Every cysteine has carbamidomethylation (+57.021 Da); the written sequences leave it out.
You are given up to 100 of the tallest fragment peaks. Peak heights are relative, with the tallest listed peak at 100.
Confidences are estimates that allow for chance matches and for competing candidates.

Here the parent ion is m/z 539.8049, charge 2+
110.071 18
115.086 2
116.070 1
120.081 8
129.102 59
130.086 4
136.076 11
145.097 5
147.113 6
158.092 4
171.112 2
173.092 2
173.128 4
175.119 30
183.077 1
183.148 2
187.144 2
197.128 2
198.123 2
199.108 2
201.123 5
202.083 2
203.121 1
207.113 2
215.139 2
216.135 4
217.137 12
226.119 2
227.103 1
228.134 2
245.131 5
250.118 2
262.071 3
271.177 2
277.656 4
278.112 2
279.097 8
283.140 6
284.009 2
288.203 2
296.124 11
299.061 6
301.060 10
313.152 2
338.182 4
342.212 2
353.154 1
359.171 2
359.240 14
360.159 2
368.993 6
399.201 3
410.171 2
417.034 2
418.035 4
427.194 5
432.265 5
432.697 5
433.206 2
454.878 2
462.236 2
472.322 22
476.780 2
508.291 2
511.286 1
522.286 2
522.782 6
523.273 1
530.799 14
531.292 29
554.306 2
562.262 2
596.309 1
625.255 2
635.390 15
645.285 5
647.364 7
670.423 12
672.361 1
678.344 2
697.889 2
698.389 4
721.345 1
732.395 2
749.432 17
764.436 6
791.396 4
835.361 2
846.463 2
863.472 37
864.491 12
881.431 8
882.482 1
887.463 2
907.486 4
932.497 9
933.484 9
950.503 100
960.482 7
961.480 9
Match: KSNNYLALR
Probability correct: 0.99
Elemental formula: C47H79N15O14
Calculated monoisotopic mass: 1077.5931 Da
Bonds covered: 8 of 8
From protein: Thrombospondin type-1 domain-containing protein 4 (THSD4, Q6ZMP0)
Position in protein: 447-455
Species: Homo sapiens
Precursor neutral mass: 1077.595 Da
Stretches of unproven order: none
Peak labels: 950.503 = y8 | 863.472 = y7 | 175.119 = y1 | 531.292 = prec-NH3²⁺ | 472.322 = y4 | 749.432 = y6 | 635.390 = y5 | 359.240 = y3 | 530.799 = prec-H2O²⁺ | 136.076 = imm. Y | 933.484 = y8-NH3 | 932.497 = y8-H2O | 427.194 = b4-NH3 | 216.135 = b2 | 158.092 = y1-NH3 | 791.396 = b7 | 250.118 = internal NY-CO | 271.177 = y2-NH3 | 288.203 = y2 | 732.395 = y6-NH3 | 199.108 = b2-NH3 | 198.123 = b2-H2O | 887.463 = b8-NH3 | 278.112 = internal NY | 313.152 = b3-NH3 | 462.236 = internal NYLA | 342.212 = y3-NH3 | 202.083 = internal SN

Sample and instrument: Sample species: Homo sapiens. Fragmentation = HCD.